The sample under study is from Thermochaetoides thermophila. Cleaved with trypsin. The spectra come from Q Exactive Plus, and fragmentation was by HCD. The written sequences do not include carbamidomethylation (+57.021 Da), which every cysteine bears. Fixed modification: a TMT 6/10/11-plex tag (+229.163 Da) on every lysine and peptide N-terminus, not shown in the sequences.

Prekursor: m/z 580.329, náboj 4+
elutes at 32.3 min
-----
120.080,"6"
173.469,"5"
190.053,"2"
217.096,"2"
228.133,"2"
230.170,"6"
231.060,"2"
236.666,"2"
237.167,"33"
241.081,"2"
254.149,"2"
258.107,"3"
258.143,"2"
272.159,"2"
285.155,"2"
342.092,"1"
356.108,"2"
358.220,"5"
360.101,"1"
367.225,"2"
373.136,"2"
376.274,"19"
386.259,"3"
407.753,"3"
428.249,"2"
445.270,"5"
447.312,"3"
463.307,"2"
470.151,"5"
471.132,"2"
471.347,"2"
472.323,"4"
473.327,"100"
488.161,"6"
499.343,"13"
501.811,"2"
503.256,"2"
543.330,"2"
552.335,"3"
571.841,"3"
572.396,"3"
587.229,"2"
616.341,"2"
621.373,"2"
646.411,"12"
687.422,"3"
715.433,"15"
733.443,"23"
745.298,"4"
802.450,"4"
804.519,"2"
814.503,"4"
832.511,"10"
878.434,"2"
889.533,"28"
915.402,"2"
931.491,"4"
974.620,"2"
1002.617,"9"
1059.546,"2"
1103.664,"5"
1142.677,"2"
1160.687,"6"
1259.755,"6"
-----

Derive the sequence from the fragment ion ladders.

The precursor ion at m/z 580.329 carries charge 4+, so its neutral mass is 2317.287 Da.

y series, C-terminal end first, starting from the mass of water plus a proton (19.018):
y1 376.274: +357.256 = K(+229.16)
y2 473.327: +97.053 = P
y3 572.396: +99.069 = V
y4 687.422: +115.026 = D
y5 802.450: +115.028 = D
y6 931.491: +129.041 = E
y7 1059.546: +128.055 = Q
The gap from the last y ion to the whole peptide (MH+) is 1258.75, which corresponds to residues not identified by this step

For the b series, read from the N-terminus and start from a proton (1.007):
b ion 386.259: +385.252 = a gap that may be R, or G + V, after taking off the terminal +229.16 (this step gives no order)
b ion 499.343: +113.084 = L/I
b ion 646.411: +147.068 = F
b ion 733.443: +87.032 = S
b ion 832.511: +99.068 = V
b ion 889.533: +57.022 = G
b ion 1002.617: +113.084 = L/I
b ion 1103.664: +101.047 = T
b ion 1160.687: +57.023 = G
b ion 1259.755: +99.068 = V

Putting the steps together: <385.252>LFSVGLTGVQEDDVPK. This is not a full sequence. L = Leu or Ile.

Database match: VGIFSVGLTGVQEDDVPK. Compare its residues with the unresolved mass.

385.252: [TMT6plex]-VG, 385.253 by calculation
The peptide's calculated mass is 2317.294 Da.

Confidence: high
Identified fragments: immonium F = 120.080 | int. VQ = 228.133 | whole tag = 230.170 | int. DD = 231.060 | y(2) 2+ = 237.167 | int. GLT-H2O = 254.149 | int. QE = 258.107 | int. TGV = 258.143 | int. GLT = 272.159 | int. GVQ = 285.155 | int. EDD-H2O = 342.092 | int. EDD = 360.101 | int. QED = 373.136 | y(1) = 376.274 | b(2) = 386.259 | a(3) = 471.347 | y(2) = 473.327 | int. QEDD = 488.161 | b(3) = 499.343 | y(3) = 572.396 | b(4) = 646.411 | y(4) = 687.422 | b(5)-H2O = 715.433 | b(5) = 733.443 | y(5) = 802.450 | a(6) = 804.519 | b(6)-H2O = 814.503 | b(6) = 832.511 | b(7) = 889.533 | y(6) = 931.491 | a(8) = 974.620 | b(8) = 1002.617 | y(7) = 1059.546 | b(9) = 1103.664 | b(10)-H2O = 1142.677 | b(10) = 1160.687 | b(11) = 1259.755